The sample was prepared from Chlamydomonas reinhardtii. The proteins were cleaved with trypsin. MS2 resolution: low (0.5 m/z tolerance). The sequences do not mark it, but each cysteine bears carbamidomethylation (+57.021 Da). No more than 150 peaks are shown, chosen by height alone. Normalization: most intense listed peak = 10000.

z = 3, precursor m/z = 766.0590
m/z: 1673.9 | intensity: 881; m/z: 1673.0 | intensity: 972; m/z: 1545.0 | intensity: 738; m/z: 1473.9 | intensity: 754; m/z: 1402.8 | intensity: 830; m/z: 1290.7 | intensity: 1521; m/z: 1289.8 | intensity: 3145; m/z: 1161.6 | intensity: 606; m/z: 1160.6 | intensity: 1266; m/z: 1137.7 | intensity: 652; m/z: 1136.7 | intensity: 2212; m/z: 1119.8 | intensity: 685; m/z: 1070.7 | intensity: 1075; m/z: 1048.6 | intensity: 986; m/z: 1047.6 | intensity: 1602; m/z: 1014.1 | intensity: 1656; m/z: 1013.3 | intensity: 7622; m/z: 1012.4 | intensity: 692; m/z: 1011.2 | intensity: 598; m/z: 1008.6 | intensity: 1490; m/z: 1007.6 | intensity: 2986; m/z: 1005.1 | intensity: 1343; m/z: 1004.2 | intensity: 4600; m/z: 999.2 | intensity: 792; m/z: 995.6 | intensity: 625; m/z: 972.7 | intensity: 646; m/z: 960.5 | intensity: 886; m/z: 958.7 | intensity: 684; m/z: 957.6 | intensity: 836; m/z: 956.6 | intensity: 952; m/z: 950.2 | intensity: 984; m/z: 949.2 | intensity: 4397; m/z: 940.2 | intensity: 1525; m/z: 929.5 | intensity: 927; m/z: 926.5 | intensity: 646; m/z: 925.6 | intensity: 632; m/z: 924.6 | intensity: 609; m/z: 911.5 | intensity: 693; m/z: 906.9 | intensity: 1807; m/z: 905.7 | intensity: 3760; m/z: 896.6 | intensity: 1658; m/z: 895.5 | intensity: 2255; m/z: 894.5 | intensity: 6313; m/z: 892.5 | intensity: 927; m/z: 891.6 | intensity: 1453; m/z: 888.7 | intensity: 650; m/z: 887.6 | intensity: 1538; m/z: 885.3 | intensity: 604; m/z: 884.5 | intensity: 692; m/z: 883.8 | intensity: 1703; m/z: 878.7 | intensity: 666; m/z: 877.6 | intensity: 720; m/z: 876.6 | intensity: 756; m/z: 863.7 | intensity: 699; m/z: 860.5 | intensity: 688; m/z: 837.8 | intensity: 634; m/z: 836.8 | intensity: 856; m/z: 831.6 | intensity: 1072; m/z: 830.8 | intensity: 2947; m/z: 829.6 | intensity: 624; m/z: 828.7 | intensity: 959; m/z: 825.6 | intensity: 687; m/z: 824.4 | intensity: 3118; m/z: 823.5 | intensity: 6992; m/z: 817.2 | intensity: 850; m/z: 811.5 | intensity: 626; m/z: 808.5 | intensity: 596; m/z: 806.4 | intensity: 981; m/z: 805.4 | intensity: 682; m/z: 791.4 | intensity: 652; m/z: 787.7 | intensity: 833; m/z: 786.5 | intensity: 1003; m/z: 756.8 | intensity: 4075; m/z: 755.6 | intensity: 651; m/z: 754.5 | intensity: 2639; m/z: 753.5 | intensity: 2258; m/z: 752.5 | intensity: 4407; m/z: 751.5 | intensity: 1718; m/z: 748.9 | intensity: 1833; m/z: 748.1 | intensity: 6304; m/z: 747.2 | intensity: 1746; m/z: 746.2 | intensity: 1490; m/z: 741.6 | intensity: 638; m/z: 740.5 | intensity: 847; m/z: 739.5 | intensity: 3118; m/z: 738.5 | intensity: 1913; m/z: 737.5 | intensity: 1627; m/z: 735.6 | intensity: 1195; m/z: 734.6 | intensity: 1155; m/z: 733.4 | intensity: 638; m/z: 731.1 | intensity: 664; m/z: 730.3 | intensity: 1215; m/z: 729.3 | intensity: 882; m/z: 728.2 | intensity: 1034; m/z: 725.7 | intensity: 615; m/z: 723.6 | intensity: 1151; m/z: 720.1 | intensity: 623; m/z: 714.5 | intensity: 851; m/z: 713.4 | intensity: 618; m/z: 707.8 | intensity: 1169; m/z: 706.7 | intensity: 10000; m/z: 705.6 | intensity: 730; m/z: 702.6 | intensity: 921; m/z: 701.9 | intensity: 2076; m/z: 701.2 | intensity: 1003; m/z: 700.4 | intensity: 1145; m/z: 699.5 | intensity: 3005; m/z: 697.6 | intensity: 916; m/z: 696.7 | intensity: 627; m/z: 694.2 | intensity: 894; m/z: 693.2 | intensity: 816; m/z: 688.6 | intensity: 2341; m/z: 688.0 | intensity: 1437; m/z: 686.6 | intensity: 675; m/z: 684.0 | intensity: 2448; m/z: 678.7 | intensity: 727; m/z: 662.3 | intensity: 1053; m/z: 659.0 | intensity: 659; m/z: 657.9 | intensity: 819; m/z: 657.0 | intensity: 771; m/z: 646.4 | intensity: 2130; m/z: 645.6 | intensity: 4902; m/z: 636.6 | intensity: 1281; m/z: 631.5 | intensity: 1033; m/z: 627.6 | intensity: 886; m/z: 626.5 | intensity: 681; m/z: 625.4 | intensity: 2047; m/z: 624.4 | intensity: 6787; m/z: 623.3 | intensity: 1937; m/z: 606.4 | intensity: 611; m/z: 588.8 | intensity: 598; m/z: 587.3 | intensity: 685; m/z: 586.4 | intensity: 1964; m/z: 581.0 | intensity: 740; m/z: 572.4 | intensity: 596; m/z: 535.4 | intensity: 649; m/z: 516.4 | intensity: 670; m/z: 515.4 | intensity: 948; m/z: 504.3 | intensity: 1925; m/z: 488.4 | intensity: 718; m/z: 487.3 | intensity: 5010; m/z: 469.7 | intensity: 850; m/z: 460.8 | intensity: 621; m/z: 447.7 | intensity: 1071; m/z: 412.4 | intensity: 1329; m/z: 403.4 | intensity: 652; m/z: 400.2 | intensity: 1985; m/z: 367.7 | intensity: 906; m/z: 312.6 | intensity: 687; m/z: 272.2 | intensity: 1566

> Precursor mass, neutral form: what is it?
2295.155 Da [(m/z − 1.00728) × 3].

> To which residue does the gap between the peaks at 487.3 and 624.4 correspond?
For a gap of 137.1, the match is histidine (H), with residue mass 137.1.

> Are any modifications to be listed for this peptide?
No, there is none to report.

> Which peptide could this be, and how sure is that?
{"RTAAWLSTCLELAAQHSQPR": 0.99}

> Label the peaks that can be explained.
ion	m/z
b18++	1013.3
y7	823.5
y5	624.4
y8	894.5
y4	487.3
b11++	645.6
b18-H2O++	1004.2
y6	752.5
y16++ or b17++	949.2
b16++	905.7
b11	1289.8
y7 M+1	824.4
b6	699.5
y9	1007.6
y6 M+1	753.5
y8 M+1	895.5
y10	1136.7
b12++	701.9
y3 or b4	400.2
b5	586.4
y9++ or y13+++	504.3
b13++	737.5
b9	1047.6
y2	272.2
b8	887.6
b17-H2O++ or y16-H2O++	940.2
b11 M+1	1290.7
y9 M+1	1008.6
y7++	412.4
b11-H2O++	636.6
b10	1160.6
b6 M+1	700.4
y19++	1070.7
b7	786.5
b9 M+1	1048.6
y7-NH3	806.4
b15	1673.0
b15 M+1	1673.9
b12	1402.8
y8-H2O	876.6
b13	1473.9
b10++	581.0
b14	1545.0
y12++	705.6
y4 M+1	488.4
b5 M+1	587.3
y10 M+1	1137.7
b8 M+1	888.7
y5-H2O	606.4
b10 M+1	1161.6